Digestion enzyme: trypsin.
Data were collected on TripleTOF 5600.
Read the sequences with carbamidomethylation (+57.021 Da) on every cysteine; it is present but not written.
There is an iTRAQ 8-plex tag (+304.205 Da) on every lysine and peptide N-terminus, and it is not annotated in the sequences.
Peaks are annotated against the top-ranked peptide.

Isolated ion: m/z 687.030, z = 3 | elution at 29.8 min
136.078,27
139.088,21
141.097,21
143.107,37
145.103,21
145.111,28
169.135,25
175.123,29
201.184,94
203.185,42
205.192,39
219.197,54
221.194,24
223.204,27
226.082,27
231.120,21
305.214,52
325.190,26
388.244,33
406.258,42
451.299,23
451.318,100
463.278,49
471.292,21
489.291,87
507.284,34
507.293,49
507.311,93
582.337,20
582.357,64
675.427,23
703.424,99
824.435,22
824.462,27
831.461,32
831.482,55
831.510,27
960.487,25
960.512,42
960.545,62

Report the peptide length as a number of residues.
Residue count: 12.

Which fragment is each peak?
y1 at 451.318; y2 at 582.357; y4 at 824.462; b1 at 406.258; b2 at 507.311; b4 at 703.424; b5 at 831.482; b6 at 960.545; b2-H2O at 489.291; tag ion at 305.214

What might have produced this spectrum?
TTPVQEFQNQMK
Assignment confidence: 90%

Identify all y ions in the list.
y1, y2 and y4.